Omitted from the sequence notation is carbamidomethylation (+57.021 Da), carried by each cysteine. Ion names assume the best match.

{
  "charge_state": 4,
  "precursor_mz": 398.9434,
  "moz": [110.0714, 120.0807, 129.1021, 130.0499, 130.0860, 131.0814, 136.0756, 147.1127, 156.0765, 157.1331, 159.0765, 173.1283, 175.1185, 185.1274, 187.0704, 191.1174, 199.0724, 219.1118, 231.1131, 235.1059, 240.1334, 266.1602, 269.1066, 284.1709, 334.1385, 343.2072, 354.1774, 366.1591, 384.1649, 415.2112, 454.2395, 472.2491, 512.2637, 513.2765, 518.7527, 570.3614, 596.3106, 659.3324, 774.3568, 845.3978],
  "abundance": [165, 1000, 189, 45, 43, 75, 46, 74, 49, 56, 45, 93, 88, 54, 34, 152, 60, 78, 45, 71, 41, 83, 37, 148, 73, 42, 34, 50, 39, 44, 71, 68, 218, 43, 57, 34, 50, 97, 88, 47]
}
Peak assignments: 120.08 -> b2-H2O^2; 512.26 -> y4; 129.10 -> y1-H2O; 110.07 -> imm. H; 191.12 -> int(FA-CO); 284.17 -> y2; 659.33 -> y5; 774.36 -> y6; 266.16 -> y2-H2O; 219.11 -> int(FA); 147.11 -> y1; 334.14 -> int(FAD); 454.24 -> b4-H2O; 472.25 -> b4; 366.16 -> int(PMH); 845.40 -> y7; 159.08 -> int(AD-CO); 415.21 -> y3; 130.09 -> y1-NH3; 343.21 -> a3; 240.13 -> b2-NH3; 269.11 -> int(MH); 354.18 -> b3-NH3; 187.07 -> int(AD)
Putative peptide: KQNTQ(deam)FADFPMHK (confidence 0.95)
Molecular formula: C71H105N19O21S
Calculated mass: 1591.7453 Da
Precursor neutral mass: 1591.744 Da
Stretches of unproven order: K1-T4, Q5-F6

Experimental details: The sample under study is from Xenopus tropicalis. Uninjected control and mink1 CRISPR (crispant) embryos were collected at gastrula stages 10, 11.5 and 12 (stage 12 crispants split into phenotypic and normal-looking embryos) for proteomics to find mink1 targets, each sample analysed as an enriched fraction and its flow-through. The sample: material: whole embryo lysate, soluble fraction; genotype: mink1 crispant; treatment: Cas9 with mink1 sgRNA injection; time: stage 10. Instrument = LTQ Orbitrap Elite.